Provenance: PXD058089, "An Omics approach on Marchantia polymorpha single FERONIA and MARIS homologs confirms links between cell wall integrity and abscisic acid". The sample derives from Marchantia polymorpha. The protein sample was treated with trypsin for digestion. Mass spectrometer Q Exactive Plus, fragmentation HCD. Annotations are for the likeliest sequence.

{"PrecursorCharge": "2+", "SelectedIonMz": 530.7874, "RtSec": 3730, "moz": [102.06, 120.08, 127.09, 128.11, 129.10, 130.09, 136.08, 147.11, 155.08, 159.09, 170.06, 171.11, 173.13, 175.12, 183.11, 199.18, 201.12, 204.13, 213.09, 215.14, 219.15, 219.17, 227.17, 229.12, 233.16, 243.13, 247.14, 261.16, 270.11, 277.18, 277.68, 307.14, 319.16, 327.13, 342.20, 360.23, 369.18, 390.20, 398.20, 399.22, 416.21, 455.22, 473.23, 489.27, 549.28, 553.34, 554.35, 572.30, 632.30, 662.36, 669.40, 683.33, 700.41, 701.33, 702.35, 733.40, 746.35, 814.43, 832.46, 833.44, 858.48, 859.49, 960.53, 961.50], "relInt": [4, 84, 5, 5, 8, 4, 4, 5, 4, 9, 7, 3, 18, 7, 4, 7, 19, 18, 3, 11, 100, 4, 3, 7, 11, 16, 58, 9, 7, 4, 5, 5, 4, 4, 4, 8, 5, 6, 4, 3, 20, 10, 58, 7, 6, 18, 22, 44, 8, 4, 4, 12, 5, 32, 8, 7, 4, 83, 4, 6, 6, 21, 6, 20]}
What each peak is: y1 +K (147.11); y2 +G (204.13); y3 +D (319.16); y4 +P (416.21); y5 +G (473.23); y6 +V (572.30); y8 +LE (814.43); y9 +F (961.50); b2 +VF (247.14); b3 +L (360.23); b4 +E (489.27); y1-H2O (129.10); y1-NH3 (130.09); y4-H2O (398.20); y5-H2O (455.22); y7-H2O (683.33); a2 (219.15); int(GP-CO) (127.09); int(GP) (155.08); int(EV-CO) (201.12); int(PD) (213.09); int(LE-CO) (215.14); int(EV) (229.12); int(FL-CO) (233.16); int(LE) (243.13); int(FL) (261.16); int(GPD) (270.11); int(GPDG) (327.13); int(LEV) (342.20); int(VGPD) (369.18); int(FLE) (390.20); int(LEVG) (399.22); imm E (102.06); imm F (120.08)
Interpretation: VFLEVGPDGK
Estimated confidence: 0.99
PTMs: none | Formula: C49H77N11O15 | Intensity explained: 73% | Cleavages seen: 9 of 9 | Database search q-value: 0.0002 | Observed mass: 1059.560 Da | Order not fixed by the main ion series: none